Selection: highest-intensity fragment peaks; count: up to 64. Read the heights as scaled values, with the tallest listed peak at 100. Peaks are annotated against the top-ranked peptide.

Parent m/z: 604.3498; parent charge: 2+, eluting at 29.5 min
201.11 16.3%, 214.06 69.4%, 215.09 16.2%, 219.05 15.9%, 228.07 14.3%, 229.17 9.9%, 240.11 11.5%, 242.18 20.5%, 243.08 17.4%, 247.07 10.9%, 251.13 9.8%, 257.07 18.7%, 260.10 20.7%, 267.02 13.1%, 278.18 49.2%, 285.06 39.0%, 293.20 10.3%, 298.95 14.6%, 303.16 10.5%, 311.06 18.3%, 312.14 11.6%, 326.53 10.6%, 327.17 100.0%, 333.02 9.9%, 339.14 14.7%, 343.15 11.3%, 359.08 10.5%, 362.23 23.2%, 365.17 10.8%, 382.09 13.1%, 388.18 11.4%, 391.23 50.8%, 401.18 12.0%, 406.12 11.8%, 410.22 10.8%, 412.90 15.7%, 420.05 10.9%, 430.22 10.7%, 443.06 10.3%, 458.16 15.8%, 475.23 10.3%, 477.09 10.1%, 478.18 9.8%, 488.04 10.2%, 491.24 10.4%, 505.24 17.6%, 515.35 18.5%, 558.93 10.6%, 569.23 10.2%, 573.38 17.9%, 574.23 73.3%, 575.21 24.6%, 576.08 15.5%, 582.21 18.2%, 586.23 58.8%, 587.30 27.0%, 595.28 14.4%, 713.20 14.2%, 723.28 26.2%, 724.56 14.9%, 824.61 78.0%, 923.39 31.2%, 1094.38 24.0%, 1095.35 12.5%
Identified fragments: 824.61 y7, 586.23 y5, 285.06 b3, 923.39 y8, 587.30 y5 iso1, 723.28 y6, 362.23 y6²⁺, 257.07 a3, 515.35 y4, 412.90 y7²⁺, 595.28 precursor-H2O²⁺, 267.02 b3-H2O, 401.18 y3, 569.23 y5-NH3
Top hit: GNIVTHANILR (99%)
Modified residues: none | Cleavages seen: 6 of 10 | Source protein: Surfactin synthase subunit 1 (srfAA, P27206) | Residues: 1665-1675 | Observed mass: 1206.685 Da | Order not fixed by the main ion series: G1-I3, I9-R11

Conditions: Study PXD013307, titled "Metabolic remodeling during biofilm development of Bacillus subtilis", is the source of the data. Sample from Bacillus subtilis subsp. subtilis NCIB 3610 = ATCC 6051 = DSM 10. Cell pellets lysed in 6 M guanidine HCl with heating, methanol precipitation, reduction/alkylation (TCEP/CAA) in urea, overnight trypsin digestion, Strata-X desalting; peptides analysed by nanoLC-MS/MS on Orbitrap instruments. The sample: strain: NCIB 3610; material: pellicle biofilm cells; time: 28 h. Digestion of the proteins employed trypsin. Precursor fragmentation: HCD. MS2 resolution: low (0.5 m/z tolerance).